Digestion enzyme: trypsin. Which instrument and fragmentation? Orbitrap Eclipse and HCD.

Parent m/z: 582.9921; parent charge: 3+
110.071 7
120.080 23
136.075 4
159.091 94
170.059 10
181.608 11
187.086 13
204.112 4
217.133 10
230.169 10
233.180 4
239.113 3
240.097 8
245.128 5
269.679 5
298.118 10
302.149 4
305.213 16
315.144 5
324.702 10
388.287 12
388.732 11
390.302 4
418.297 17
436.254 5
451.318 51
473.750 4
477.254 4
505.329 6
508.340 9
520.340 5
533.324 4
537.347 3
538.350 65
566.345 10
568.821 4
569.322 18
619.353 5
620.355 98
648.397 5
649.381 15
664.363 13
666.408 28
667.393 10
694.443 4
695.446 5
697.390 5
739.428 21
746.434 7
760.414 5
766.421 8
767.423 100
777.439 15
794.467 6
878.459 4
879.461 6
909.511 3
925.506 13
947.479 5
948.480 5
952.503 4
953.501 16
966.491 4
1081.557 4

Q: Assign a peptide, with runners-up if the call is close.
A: (+304.21)-LSDFWQQSK(+304.21) (0.99)

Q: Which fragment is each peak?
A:
ion	m/z
immonium F	120.080
immonium W	159.091
y2++	269.679
cleaved tag	305.213
internal-WQ	315.144
y3-H2O++	324.702
y4-H2O++	388.732
a1	390.302
b1	418.297
y1	451.318
b2	505.329
y2-H2O	520.340
y2	538.350
b3	620.355
y3-H2O	648.397
y3-NH3	649.381
y3	666.408
a4	739.428
b4	767.423
y4-NH3	777.439
y4	794.467
a5	925.506
b5	953.501
b6	1081.557

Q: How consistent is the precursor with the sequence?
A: Expected m/z 582.9939; deviation -3.0 ppm.

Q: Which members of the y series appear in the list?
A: y1, y2, y3 and y4.

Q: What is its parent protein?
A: Ubiquitin-associated and SH3 domain-containing protein B (UBASH3B, Q8TF42), residues 104 to 112.

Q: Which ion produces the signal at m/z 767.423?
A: m/z 767.423 represents b4, namely the first 4 residues (LSDF), charge 1+.